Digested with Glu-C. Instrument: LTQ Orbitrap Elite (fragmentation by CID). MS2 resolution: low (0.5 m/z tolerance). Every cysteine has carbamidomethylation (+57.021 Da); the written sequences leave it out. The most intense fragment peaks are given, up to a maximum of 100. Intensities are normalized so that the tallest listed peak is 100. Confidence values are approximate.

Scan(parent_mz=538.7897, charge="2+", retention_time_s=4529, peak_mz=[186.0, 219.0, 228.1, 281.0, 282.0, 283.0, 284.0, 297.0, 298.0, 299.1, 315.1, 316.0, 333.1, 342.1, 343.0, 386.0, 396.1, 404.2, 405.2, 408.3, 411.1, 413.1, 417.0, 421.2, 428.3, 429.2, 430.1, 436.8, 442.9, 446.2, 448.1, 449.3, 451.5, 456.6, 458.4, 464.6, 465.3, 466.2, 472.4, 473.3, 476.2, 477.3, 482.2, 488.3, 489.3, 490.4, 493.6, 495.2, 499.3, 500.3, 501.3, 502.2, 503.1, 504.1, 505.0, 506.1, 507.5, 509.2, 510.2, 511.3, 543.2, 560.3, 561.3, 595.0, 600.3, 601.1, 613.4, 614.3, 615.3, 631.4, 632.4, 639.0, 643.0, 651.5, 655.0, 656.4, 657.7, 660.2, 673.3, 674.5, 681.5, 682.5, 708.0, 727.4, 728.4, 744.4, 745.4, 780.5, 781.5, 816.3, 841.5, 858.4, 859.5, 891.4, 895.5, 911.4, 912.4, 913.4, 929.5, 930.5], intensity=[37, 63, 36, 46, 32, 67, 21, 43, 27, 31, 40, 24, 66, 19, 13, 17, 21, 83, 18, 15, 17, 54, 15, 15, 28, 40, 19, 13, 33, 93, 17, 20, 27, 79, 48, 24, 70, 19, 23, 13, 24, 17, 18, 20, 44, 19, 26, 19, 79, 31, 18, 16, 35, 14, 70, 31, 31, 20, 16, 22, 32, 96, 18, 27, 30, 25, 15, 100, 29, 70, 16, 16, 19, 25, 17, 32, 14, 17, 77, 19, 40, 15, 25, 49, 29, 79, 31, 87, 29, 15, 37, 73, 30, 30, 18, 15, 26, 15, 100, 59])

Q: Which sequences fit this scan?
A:
  GKFALNLNAE: near certain

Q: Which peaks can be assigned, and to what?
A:
- 219.0: y2+
- 446.2: y4+
- 560.3: y5+
- 673.3: y6+
- 744.4: y7+
- 891.4: y8+
- 186.0: b2+
- 404.2: b4+
- 631.4: b6+
- 858.4: b8+
- 929.5: b9+
- 499.3: b5-H2O+
- 613.4: b6-H2O+
- 333.1: y3+ or b3+
- 405.2: b4+ isotope
- 500.3: b5-H2O+ isotope
- 561.3: y5+ isotope
- 632.4: b6+ isotope
- 674.5: y6+ isotope
- 745.4: y7+ isotope
- 859.5: b8+ isotope
- 930.5: b9+ isotope

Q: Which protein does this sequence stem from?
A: UPF0587 protein C2D10.03c (Ess1, O74797), residues 2 to 11.